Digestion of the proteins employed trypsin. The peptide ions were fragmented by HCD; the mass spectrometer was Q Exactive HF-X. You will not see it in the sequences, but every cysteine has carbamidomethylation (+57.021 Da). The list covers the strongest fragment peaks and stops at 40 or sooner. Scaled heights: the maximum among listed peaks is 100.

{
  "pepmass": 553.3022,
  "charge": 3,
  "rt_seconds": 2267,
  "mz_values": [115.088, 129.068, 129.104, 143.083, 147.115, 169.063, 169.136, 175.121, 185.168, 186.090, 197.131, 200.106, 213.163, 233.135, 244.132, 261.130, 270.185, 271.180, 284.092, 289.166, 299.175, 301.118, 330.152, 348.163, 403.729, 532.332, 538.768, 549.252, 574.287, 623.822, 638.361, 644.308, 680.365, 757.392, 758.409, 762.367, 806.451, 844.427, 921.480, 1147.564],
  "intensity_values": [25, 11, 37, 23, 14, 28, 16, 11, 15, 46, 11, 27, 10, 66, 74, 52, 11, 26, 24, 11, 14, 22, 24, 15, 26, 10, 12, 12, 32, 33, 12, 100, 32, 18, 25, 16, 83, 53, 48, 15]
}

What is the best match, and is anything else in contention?
AAGVIVAADKNVEMNR (prob. 99%)

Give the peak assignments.
115.088 a2, 143.083 b2, 175.121 y1, 200.106 b3, 270.185 internal GVI, 271.180 a4, 289.166 y2, 299.175 b4, 538.768 y9 2+, 549.252 y4, 574.287 y10 2+, 623.822 y11 2+, 680.365 y12 2+, 758.409 y14 2+, 762.367 y6, 1147.564 y10
Probable co-eluting peptide: GQDPASQYLK (2+), giving 147.115 y1, 186.090 b2, 301.118 b3, 638.361 y5, 806.451 y7, 921.480 y8